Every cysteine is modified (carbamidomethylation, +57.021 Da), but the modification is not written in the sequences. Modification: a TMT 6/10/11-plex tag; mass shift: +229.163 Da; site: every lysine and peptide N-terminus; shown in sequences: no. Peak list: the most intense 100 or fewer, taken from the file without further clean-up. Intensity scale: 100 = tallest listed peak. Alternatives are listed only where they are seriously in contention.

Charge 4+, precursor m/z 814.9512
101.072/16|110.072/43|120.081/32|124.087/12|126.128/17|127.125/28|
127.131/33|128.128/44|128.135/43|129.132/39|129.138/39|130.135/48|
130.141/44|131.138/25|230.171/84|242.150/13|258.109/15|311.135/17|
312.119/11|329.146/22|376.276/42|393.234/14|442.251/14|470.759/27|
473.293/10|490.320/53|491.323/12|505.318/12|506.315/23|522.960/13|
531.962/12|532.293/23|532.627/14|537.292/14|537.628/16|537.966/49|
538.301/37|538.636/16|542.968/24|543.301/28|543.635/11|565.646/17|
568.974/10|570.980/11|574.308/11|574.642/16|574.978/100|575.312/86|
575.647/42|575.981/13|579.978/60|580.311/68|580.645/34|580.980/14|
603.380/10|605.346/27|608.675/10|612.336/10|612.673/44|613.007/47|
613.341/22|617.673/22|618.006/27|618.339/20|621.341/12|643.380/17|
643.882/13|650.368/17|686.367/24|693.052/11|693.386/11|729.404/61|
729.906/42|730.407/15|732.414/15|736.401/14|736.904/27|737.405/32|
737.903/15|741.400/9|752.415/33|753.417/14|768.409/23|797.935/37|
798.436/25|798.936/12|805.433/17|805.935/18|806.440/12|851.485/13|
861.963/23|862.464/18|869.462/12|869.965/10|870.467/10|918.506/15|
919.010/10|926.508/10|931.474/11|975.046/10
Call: no reliable match

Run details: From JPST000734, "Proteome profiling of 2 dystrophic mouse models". The sample is from Mus musculus. Sample details: strain: C57BL/6 background; material: tibialis anterior muscle; health: mixed: healthy and Duchenne muscular dystrophy models; time: 16 weeks of age; multiplexed genotypes: wild type, mdx, mdx52 (3 mice each); fraction: IEF fraction 43. Proteolytic enzyme: trypsin. Mass spectrometer Q Exactive, fragmentation HCD.